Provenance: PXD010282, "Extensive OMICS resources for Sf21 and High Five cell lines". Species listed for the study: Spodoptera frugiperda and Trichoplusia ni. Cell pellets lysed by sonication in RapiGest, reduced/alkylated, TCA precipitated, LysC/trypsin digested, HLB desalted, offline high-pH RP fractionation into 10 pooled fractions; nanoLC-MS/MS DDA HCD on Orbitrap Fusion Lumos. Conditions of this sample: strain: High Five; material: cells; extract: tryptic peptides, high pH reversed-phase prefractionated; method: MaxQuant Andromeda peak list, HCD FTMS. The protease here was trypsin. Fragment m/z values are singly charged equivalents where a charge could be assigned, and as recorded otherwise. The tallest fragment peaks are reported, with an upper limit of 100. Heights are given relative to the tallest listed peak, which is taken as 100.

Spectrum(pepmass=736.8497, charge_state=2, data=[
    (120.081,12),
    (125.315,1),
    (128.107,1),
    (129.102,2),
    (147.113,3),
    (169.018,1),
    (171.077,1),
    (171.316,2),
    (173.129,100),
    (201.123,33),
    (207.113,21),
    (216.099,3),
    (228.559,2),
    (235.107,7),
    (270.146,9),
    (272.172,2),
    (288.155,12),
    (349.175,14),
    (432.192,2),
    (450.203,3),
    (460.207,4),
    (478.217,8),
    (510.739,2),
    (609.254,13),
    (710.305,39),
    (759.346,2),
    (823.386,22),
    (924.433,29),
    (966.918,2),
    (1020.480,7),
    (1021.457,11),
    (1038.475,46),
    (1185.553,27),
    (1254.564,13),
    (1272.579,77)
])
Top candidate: SISFNTLTMESDK (prob. 99%)
Mods: none; Chemical formula: C62H101N15O24S; Calculated mass: 1471.6865 Da; Error: -1.1 ppm; Cleavages seen: 10 of 12; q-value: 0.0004; Neutral mass: 1471.685 Da; Order taken from the database: S1-I2, S11-D12
Peak labels: 147.11 -> y1, 349.18 -> y3, 478.22 -> y4, 609.25 -> y5, 710.31 -> y6, 823.39 -> y7, 924.43 -> y8, 1038.48 -> y9, 1185.55 -> y10, 1272.58 -> y11, 201.12 -> b2, 288.16 -> b3, 129.10 -> y1-H2O, 460.21 -> y4-H2O, 1020.48 -> y9-H2O, 1021.46 -> y9-NH3, 510.74 -> y9-H2O(2+), 1254.56 -> y11-H2O, 270.15 -> b3-H2O, 173.13 -> a2, 207.11 -> internal SF-CO, 216.10 -> internal NT, 235.11 -> internal SF, 120.08 -> immonium F